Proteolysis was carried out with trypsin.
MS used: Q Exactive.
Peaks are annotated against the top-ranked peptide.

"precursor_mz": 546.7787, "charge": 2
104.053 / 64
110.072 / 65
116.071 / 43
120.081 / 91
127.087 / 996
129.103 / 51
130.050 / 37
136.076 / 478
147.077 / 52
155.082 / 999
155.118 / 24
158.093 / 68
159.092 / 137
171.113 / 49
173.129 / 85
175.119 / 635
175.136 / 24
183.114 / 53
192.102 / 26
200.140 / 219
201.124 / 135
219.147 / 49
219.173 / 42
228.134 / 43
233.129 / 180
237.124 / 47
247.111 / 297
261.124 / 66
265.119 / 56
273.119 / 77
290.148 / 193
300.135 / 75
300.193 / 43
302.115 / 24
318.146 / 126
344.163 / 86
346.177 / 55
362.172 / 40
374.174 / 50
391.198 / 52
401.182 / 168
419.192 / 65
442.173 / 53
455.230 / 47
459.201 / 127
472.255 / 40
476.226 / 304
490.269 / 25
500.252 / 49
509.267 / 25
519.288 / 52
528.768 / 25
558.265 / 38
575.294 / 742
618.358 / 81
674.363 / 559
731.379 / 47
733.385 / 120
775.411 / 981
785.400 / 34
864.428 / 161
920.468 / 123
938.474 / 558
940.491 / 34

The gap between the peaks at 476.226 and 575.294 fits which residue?
The peaks are 99.068 apart, matching valine (V) with residue mass 99.068.

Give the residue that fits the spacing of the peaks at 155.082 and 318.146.
Difference 163.064, in line with tyrosine (Y) (residue mass 163.063).

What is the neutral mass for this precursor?
The calculation (m/z − 1.00728) × 2 returns 1091.543 Da.

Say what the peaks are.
{"175.119": "y1", "290.148": "y2", "476.226": "y3", "575.294": "y4", "674.363": "y5", "775.411": "y6", "938.474": "y7", "155.082": "b2", "318.146": "b3", "419.192": "b4", "158.093": "y1-17", "273.119": "y2-17", "459.201": "y3-17", "558.265": "y4-17", "920.468": "y7-18", "509.267": "y8-18^2", "300.135": "b3-18", "401.182": "b4-18", "500.252": "b5-18", "785.400": "b7-18", "127.087": "a2", "391.198": "a4", "173.129": "internal TV-28", "183.114": "internal TV-18", "201.124": "internal TV", "233.129": "internal PY-28", "237.124": "internal YT-28", "261.124": "internal PY", "265.119": "internal YT", "300.193": "internal TVV", "302.115": "internal WD", "344.163": "internal PYT-18", "362.172": "internal PYT", "136.076": "immonium Y", "159.092": "immonium W"}

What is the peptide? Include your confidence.
GPYTVVWDR
ID confidence: confident

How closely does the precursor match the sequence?
The expected m/z is 546.7773, making the error +2.6 ppm.

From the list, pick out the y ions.
y1, y2, y3, y4, y5, y6 and y7.

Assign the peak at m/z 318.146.
Peak at m/z 318.146, assigned b3: the first 3 residues (GPY), charge 1+.